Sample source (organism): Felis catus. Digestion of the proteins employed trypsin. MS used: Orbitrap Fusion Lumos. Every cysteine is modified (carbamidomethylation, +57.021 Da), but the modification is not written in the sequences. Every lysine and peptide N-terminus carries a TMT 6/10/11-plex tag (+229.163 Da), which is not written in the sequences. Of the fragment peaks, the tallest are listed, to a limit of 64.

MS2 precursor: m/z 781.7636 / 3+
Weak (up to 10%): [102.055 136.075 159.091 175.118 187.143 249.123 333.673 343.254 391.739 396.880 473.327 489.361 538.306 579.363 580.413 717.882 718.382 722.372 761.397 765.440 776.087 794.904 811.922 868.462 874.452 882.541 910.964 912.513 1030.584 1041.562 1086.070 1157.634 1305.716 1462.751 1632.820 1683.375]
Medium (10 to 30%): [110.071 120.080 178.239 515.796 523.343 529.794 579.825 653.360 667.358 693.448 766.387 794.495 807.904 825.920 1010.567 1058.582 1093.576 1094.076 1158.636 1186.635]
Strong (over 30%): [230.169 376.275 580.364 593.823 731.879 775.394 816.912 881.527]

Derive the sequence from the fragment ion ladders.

For precursor m/z 781.7636 and charge 3+: neutral mass 2342.269 Da.

Reading the y ions from the C-terminus, with water plus a proton (19.018) as the start:
y1 376.275: +357.257 = K(+229.16)
y2 523.343: +147.068 = F
y3 580.364: +57.021 = G
y4 693.448: +113.084 = L/I
y5 794.495: +101.047 = T
y6 881.527: +87.032 = S
y7 1010.567: +129.040 = E
y8 1157.634: +147.067 = F
Last y -> MH+ (whole peptide): 1185.64 = residues left unassigned

The b series is read from the N-terminus and starts from a proton (1.007):
b1 343.254: +342.247 = L/I with the terminal +229.16
b? 1058.582: +715.328 = residues left unassigned
b? 1186.635: +128.053 = Q
b? 1462.751: +276.116 = possibly E + F

So far the sequence reads L[715.328 Da]QFESTLGFK, with masses in place of the unread parts. Any L could be I.

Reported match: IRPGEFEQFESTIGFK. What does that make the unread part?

715.328 Da is RPGEFE, whose residues add up to 715.329.
Its calculated mass is 2342.268 Da, and the precursor gives 2342.269.

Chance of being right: 99%
Annotation:
immonium E 102.055
immonium F 120.080
tag ion 230.169
b1 343.254
y1 376.275
b5²⁺ 391.739
y2 523.343
b7²⁺ 529.794
y3 580.364
b8²⁺ 593.823
b9²⁺ 667.358
y4 693.448
b10²⁺ 731.879
b5-NH3 765.440
b11-H2O²⁺ 766.387
b11²⁺ 775.394
precursor-NH3³⁺ 776.087
y5 794.495
b12-H2O²⁺ 816.912
b12²⁺ 825.920
y6 881.527
b14²⁺ 910.964
b6-NH3 912.513
y7 1010.567
a7 1030.584
b7-NH3 1041.562
b7 1058.582
y8 1157.634
y8 M+1 1158.636
b8 1186.635
b10 1462.751
b12-H2O 1632.820